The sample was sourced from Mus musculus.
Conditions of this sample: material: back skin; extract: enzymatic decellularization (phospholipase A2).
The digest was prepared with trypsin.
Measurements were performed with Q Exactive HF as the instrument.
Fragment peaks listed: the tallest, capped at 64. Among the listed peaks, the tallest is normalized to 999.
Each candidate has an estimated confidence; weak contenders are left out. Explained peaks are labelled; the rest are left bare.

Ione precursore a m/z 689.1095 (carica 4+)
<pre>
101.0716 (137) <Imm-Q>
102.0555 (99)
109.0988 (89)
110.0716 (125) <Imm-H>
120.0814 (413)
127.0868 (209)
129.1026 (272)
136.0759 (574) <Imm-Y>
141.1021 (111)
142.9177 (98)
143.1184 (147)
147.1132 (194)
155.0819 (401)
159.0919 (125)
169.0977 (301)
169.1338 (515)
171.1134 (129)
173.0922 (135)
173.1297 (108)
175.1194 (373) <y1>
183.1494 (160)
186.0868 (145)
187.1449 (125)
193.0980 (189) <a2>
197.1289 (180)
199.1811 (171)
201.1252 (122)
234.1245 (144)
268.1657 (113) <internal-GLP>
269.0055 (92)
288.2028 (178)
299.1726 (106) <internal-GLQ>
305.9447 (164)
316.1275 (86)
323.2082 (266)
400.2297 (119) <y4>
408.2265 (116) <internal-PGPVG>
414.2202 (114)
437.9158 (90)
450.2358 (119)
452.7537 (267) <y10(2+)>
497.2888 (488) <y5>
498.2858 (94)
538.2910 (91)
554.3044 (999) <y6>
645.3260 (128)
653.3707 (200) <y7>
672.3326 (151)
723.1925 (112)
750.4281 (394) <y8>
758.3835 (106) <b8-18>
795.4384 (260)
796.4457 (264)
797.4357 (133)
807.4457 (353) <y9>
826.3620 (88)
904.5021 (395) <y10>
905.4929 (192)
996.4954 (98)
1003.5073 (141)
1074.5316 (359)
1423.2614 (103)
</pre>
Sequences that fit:
#1 GYSGLQGLPGLAGLHGDQGAPGPVGPAGPR (90%)
Modified residues: none | Calculated monoisotopic mass: 2752.4045 Da | Intensity explained: 40% | Cleavages seen: 8 of 29 | From protein: Collagen alpha-2(I) chain (Col1a2, Q01149)